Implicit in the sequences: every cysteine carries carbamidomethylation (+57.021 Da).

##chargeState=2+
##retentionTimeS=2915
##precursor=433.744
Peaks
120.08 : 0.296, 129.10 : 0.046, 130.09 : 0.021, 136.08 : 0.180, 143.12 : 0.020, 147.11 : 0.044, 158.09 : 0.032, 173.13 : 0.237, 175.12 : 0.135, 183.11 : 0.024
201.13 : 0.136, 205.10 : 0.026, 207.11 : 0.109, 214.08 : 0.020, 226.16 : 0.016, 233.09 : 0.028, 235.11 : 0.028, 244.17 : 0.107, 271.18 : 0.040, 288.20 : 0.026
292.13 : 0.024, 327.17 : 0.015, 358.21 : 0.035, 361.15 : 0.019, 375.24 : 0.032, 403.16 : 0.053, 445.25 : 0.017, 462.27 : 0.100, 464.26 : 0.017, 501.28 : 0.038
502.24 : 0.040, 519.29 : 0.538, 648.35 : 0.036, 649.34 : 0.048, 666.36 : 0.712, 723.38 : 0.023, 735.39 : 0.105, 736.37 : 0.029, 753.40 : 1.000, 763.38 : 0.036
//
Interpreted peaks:
- 120.08: imm F
- 158.09: y1-NH3
- 173.13: a2
- 175.12: y1
- 183.11: b2-H2O
- 201.13: b2
- 205.10: int. FG
- 207.11: int. SF-CO
- 235.11: int. SF
- 271.18: y2-NH3
- 288.20: y2
- 292.13: int. SFG
- 358.21: y3-NH3
- 375.24: y3
- 445.25: y4-NH3
- 462.27: y4
- 501.28: y5-H2O
- 519.29: y5
- 648.35: y6-H2O
- 649.34: y6-NH3
- 666.36: y6
- 735.39: y7-H2O
- 736.37: y7-NH3
- 753.40: y7
Best hit: ISFGSSLR, 99%
PTMs: none | Chemical formula: C38H63N11O12 | Theoretical neutral mass: 865.4658 Da | Explained intensity: 85% | Bonds covered: 7 of 7 | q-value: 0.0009 | Measured neutral mass: 865.473 Da | Residues whose order the peaks leave open: none

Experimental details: Protease used: trypsin. Instrument: Orbitrap Fusion Lumos; fragmentation: HCD.